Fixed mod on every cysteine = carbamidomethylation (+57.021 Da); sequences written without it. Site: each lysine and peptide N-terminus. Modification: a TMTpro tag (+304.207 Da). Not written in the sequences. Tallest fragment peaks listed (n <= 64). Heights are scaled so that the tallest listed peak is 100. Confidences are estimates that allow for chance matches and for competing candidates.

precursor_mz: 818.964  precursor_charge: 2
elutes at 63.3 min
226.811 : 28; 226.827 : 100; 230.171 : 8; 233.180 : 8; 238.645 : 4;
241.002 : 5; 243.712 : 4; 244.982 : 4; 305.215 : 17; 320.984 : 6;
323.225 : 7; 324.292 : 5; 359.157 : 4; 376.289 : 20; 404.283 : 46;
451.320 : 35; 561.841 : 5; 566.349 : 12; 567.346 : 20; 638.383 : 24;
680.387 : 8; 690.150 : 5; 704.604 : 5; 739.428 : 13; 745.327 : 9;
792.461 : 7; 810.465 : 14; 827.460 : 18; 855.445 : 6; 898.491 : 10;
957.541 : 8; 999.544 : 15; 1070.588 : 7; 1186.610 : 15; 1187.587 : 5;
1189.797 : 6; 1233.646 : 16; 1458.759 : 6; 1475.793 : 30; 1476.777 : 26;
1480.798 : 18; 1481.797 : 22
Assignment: VYATAFNDK (very high, 99%)
Share of listed intensity explained: 48%; Bond coverage: 8 of 8; Taxon: Bdellovibrio bacteriovorus; Neutral mass: 1635.913 Da; Order not shown by the fragments: none
Assignments:
  404.283 b1
  451.320 y1
  638.383 b3
  567.346 b2
  376.289 a1
  827.460 y4
  305.215 intact tag
  1233.646 y8
  1186.610 b8
  999.544 y6
  810.465 b5
  739.428 b4
  566.349 y2
  898.491 y5
  680.387 y3
  957.541 b6
  792.461 b5-H2O
  1070.588 y7

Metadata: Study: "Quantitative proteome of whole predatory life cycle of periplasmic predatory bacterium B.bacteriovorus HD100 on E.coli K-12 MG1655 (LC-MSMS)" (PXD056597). Species: Bdellovibrio bacteriovorus HD100. Sample details: strain: HD100 and K-12 MG1655; material: cell pellet; genotype: wild type; medium: Ca/HEPES buffer. The peptides come from proteins digested with trypsin. The data come from Orbitrap Fusion Lumos.